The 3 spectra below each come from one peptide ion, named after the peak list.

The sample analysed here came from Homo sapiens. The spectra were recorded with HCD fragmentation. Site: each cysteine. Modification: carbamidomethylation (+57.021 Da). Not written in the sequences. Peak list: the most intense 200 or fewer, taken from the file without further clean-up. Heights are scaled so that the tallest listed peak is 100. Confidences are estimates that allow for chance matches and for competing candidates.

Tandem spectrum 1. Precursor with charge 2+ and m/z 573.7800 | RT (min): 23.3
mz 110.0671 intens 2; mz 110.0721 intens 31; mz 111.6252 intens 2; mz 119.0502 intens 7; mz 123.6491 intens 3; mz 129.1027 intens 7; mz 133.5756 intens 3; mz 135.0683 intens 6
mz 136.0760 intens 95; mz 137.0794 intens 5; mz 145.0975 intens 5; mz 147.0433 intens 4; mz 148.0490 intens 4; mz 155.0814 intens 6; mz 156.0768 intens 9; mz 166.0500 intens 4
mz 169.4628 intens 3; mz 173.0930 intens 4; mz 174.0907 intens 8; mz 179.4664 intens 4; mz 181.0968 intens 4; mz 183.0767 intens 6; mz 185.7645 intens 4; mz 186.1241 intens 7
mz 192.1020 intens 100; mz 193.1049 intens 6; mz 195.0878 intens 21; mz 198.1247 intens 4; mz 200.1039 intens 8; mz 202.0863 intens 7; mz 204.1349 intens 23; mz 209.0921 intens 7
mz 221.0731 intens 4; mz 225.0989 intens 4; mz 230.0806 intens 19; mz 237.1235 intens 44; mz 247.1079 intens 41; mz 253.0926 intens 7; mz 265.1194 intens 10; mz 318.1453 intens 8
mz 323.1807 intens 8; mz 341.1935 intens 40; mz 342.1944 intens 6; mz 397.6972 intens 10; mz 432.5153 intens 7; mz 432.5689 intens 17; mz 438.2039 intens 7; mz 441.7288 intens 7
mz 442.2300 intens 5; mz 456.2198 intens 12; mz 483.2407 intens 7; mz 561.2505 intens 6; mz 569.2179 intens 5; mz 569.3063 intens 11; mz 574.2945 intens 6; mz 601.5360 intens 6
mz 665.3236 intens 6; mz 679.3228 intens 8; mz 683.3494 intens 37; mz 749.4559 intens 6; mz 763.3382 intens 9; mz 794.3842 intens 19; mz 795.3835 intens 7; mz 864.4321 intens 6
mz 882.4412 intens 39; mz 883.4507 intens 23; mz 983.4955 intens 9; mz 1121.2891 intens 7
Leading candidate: YTAQNLDHGK
Posterior probability: 0.99
Formula: C49H75N15O17
Bonds covered: 7 of 9
Source protein: Small ribosomal subunit protein mS34 (MRPS34, P82930)
What each peak is: 204.1349: y_2 | 341.1935: y_3 | 456.2198: y_4 | 569.3063: y_5 | 683.3494: y_6 | 882.4412: y_8 | 441.7288: y_8 2+ | 983.4955: y_9 | 265.1194: b_2 | 129.1027: y_1-H2O | 186.1241: y_2-H2O | 794.3842: y_7-NH3 | 397.6972: y_7-NH3 2+ | 864.4321: y_8-H2O | 483.2407: y_9-H2O 2+ | 247.1079: b_2-H2O | 318.1453: b_3-H2O | 237.1235: a_2 | 145.0975: int(TA-CO) | 155.0814: int(TA-H2O) | 173.0930: int(TA) | 195.0878: int(HG) | 200.1039: int(AQ) | 225.0989: int(DH-CO) | 253.0926: int(DH) | 110.0721: imm H | 136.0760: imm Y | 137.0794: imm Y 13C | 342.1944: y_3 13C | 442.2300: y_8 2+ 13C | 795.3835: y_7-NH3 13C | 883.4507: y_8 13C

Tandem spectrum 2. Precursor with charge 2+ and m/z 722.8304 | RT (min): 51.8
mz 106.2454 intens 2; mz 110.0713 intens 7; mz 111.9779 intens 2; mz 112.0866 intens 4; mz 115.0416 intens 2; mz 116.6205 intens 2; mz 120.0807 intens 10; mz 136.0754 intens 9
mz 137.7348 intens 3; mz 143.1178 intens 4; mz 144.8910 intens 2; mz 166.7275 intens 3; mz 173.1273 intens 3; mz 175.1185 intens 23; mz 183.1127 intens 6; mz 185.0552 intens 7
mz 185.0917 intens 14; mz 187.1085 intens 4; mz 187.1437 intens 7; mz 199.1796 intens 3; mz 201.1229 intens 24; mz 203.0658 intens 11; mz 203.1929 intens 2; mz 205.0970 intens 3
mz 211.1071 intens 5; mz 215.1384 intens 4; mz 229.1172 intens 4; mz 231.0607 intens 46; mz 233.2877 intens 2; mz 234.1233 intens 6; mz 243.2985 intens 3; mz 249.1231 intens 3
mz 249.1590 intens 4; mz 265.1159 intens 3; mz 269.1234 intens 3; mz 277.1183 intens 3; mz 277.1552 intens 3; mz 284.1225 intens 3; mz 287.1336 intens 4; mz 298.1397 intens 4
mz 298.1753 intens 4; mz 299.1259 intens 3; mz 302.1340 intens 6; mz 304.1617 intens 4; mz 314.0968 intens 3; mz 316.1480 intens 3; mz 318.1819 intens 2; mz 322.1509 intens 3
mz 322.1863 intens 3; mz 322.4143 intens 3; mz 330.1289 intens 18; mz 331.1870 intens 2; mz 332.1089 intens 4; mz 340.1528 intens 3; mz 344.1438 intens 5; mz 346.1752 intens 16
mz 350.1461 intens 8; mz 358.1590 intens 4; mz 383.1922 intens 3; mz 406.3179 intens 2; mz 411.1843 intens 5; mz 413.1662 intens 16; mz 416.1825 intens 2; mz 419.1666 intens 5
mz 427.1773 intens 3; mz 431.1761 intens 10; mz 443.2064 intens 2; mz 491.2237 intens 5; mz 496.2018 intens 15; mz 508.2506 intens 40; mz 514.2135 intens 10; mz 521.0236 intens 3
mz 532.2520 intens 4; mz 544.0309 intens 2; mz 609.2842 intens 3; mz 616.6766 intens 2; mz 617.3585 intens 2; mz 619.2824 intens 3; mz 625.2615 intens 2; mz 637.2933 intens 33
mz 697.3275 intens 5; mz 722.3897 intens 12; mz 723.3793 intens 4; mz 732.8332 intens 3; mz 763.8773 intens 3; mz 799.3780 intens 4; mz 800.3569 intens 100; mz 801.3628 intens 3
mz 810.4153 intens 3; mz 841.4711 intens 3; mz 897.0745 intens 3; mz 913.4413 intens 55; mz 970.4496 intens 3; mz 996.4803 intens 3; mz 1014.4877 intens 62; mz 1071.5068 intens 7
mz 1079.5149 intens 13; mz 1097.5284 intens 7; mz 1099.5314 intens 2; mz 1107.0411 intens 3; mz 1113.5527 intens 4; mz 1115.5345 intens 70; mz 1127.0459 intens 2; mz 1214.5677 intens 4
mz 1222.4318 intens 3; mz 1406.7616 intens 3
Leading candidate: DDVTTLYEGFQ(deam)R
Posterior probability: 0.99
Formula: C63H93N15O24
Bonds covered: 9 of 11
Source protein: Long-chain-fatty-acid--CoA ligase 1 (ACSL1, P33121)
What each peak is: 175.1185: y_1 | 304.1617: y_2 | 508.2506: y_4 | 637.2933: y_5 | 800.3569: y_6 | 913.4413: y_7 | 1014.4877: y_8 | 1115.5345: y_9 | 231.0607: b_2 | 330.1289: b_3 | 431.1761: b_4 | 287.1336: y_2-NH3 | 491.2237: y_4-NH3 | 619.2824: y_5-H2O | 996.4803: y_8-H2O | 1097.5284: y_9-H2O | 413.1662: b_4-H2O | 514.2135: b_5-H2O | 203.0658: a_2 | 302.1340: a_3 | 173.1273: int(VT-CO) | 183.1127: int(VT-H2O) | 187.1437: int(TL-CO) | 201.1229: int(VT) | 205.0970: int(GF) | 215.1384: int(TL) | 249.1231: int(FQ(deam)-CO) | 249.1590: int(LY-CO) | 277.1183: int(FQ(deam)) | 277.1552: int(LY) | 298.1397: int(DVT-H2O) | 316.1480: int(DVT) | 112.0866: imm R-NH3 | 120.0807: imm F | 136.0754: imm Y | 801.3628: y_6 13C

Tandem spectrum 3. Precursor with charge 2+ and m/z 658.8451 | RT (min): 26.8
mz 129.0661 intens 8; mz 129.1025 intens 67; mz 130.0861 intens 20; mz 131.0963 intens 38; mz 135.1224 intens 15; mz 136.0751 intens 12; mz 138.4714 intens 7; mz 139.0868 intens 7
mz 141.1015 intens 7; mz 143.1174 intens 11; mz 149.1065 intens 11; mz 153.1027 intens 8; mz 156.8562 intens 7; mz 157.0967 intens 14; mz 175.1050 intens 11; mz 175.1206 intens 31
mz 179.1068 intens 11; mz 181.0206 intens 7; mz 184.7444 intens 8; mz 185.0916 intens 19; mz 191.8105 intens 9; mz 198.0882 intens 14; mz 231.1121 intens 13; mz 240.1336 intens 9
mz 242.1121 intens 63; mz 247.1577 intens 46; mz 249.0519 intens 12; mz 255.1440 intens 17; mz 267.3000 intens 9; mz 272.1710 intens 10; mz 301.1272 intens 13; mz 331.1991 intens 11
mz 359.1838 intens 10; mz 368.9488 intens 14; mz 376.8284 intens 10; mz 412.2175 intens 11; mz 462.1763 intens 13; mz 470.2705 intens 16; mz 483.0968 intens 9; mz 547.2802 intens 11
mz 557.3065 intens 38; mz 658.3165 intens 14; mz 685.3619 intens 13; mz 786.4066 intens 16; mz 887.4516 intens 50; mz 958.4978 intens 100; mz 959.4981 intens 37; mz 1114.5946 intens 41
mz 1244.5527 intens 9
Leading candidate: TTGVATTQSPTPR
Posterior probability: 0.99
Formula: C54H93N17O21
Bonds covered: 9 of 12
Source protein: LIM domain only protein 7 (LMO7, Q8WWI1)
What each peak is: 175.1206: y_1 | 272.1710: y_2 | 470.2705: y_4 | 557.3065: y_5 | 685.3619: y_6 | 786.4066: y_7 | 887.4516: y_8 | 958.4978: y_9 | 1114.5946: y_11 | 255.1440: y_2-NH3 | 185.0916: b_2-H2O | 242.1121: b_3-H2O | 412.2175: b_5-H2O | 175.1050: a_2 | 129.1025: int(GV-CO) | 157.0967: int(GV) | 959.4981: y_9 13C